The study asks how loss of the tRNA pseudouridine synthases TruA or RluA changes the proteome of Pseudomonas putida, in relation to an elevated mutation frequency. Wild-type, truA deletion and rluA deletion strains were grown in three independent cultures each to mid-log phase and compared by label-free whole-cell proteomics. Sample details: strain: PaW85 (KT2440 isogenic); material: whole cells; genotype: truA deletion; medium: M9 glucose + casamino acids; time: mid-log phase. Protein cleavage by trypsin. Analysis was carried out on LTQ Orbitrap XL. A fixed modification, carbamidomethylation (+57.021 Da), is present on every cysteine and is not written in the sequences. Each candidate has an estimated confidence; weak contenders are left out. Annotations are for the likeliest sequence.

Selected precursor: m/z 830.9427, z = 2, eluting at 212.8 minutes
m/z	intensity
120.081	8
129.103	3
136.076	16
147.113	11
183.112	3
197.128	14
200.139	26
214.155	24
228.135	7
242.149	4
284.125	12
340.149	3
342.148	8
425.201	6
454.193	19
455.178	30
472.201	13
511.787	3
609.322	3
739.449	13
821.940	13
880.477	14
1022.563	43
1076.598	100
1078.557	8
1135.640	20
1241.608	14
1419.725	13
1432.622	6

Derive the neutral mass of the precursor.
1659.871 Da [(m/z − 1.00728) × 2].

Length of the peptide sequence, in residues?
The peptide is 15 residues long.

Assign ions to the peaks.
147.113 = y1 +K | 425.201 = y3 +YD | 609.322 = y5 +AL | 880.477 = y8 +SLA | 1076.598 = y10 +PV | 1419.725 = y13 +DDL | 242.149 = b2 +QL | 472.201 = b4 +DD | 129.103 = y1-H2O | 340.149 = b3-NH3 | 454.193 = b4-H2O | 455.178 = b4-NH3 | 214.155 = a2 | 821.940 = precursor-H2O++ | 197.128 = int(PV) | 136.076 = imm Y

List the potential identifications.
QLDDLPVSLAALYDK
How sure: high
Next best: none